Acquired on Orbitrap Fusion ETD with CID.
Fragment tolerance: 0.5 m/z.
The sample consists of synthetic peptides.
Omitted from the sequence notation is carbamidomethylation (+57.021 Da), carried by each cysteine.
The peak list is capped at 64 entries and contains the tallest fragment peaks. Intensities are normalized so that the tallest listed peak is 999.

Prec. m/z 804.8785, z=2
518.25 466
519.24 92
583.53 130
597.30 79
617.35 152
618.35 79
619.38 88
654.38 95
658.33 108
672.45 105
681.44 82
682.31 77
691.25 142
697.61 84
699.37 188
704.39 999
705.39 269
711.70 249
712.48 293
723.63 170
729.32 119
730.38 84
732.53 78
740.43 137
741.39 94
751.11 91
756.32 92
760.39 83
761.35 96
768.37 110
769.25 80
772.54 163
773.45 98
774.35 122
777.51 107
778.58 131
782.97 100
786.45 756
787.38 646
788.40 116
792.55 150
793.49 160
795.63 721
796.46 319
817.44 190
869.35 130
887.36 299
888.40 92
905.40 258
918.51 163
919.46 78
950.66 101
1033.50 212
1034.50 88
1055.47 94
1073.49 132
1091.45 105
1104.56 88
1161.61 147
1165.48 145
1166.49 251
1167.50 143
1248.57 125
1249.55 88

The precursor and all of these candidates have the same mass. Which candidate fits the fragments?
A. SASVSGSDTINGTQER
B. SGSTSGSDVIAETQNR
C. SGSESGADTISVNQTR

C - SGSESGADTISVNQTR. Matching b and y ions: 9 for A, 5 for B and 15 for C.

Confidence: near certain
Interpreted peaks:
518.25  y4+
519.24  y4+ isotope
617.35  y5+
618.35  y5+ isotope
691.25  b8+
704.39  y6+
705.39  y6+ isotope
761.35  y15++
774.35  b9-H2O+
795.63  prec-H2O++
817.44  y7+
887.36  b10-H2O+
888.40  b10-H2O+ isotope
905.40  b10+
918.51  y8+
919.46  y8+ isotope
1033.50  y9+
1034.50  y9+ isotope
1073.49  b12-H2O+
1091.45  b12+
1104.56  y10+
1161.61  y11+
1248.57  y12+
1249.55  y12+ isotope